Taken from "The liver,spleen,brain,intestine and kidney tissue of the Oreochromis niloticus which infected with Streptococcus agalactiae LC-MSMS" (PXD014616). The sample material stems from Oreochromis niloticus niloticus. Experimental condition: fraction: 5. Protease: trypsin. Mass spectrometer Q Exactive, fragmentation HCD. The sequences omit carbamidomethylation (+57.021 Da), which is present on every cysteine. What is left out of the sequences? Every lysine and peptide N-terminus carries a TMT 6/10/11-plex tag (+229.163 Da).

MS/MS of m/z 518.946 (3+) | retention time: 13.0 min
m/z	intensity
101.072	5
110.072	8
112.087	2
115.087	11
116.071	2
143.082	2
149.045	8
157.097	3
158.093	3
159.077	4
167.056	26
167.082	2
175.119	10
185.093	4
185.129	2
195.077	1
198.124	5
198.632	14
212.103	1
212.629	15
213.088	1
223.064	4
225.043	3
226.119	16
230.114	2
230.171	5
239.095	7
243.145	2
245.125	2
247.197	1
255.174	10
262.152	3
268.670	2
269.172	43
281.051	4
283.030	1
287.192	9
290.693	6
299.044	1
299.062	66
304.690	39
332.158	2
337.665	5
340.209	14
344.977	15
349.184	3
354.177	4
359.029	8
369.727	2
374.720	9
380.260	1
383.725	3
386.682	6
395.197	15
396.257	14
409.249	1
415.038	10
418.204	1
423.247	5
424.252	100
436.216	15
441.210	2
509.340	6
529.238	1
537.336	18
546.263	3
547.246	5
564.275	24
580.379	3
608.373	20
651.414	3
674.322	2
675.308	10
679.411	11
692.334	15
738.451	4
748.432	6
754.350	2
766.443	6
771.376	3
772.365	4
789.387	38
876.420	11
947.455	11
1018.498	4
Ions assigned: 101.072: Q immonium, 110.072: H immonium, 112.087: R-NH3 immonium, 115.087: int. AA-CO, 143.082: int. AA, 157.097: int. SP-CO, 158.093: y1-NH3, 159.077: int. AS, 167.082: int. SP-H2O, 175.119: y1, 185.093: int. SP, 185.129: int. LA, 198.124: int. PQ-CO, 212.103: int. AAS-H2O, 212.629: b2^2, 226.119: int. PQ, 230.114: int. AAS, 230.171: tag ion, 245.125: y2-NH3, 262.152: y2, 269.172: b3^2, 287.192: b1, 304.690: b4^2, 332.158: y3-NH3, 337.665: y6-H2O^2, 340.209: b5^2, 349.184: y3, 354.177: int. PQQ, 374.720: b6-H2O^2, 383.725: b6^2, 386.682: y7-NH3^2, 395.197: y7^2, 396.257: a2, 418.204: y4-H2O, 423.247: b7-H2O^2, 424.252: b2, 436.216: y4, 441.210: int. SPQQ, 509.340: a3, 537.336: b3, 546.263: y5-H2O, 547.246: y5-NH3, 564.275: y5, 580.379: a4, 608.373: b4, 651.414: a5, 674.322: y6-H2O, 675.308: y6-NH3, 679.411: b5, 692.334: y6, 738.451: a6, 748.432: b6-H2O, 766.443: b6, 771.376: y7-H2O, 772.365: y7-NH3, 789.387: y7, 876.420: y8, 947.455: y9, 1018.498: y10
Best candidate: GHLAASPQQSSSR - 0.99
Formula: C61[13C]4H108N21[15N]O22
Theoretical neutral mass: 1553.8113 Da
Share of listed intensity explained: 75%
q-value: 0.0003
Observed mass: 1553.816 Da
Order taken from the database: none